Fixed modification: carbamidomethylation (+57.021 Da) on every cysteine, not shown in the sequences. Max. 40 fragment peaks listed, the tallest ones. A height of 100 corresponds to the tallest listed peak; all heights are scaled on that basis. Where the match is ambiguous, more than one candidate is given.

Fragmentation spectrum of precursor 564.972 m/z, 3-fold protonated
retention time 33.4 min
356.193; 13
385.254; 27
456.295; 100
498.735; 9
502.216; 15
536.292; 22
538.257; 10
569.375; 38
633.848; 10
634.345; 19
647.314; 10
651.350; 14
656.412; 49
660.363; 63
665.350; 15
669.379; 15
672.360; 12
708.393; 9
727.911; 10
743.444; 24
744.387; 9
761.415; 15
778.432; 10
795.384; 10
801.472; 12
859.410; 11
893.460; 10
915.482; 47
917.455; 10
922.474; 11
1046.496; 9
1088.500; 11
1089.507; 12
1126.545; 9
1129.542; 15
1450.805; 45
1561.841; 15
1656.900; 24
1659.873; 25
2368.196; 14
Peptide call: NQLAHTLN[+0.9840]GSSLALPR
Confidence in the match: high
Other possibilities: nothing close
Modifications: deamidation on N8 | Formula: C72H121N23O24 | Matched intensity: 57% | Bond coverage: 10 of 15 | Observed mass: 1691.894 Da
Fragment annotation: b(3) 356.193, y(3) 385.254, y(4) 456.295, y(5) 569.375, y(12)(2+) 633.848, b(6)-H2O 647.314, y(6) 656.412, y(13)-H2O(2+) 660.363, y(7) 743.444, b(7) 778.432, b(8) 893.460, y(9) 915.482, y(14) 1450.805, y(15)-NH3 1561.841

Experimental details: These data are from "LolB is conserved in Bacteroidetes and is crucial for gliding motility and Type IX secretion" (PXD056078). The biological material was derived from Flavobacterium johnsoniae. The enzyme used for digestion was trypsin. Spectrometer: timsTOF Pro.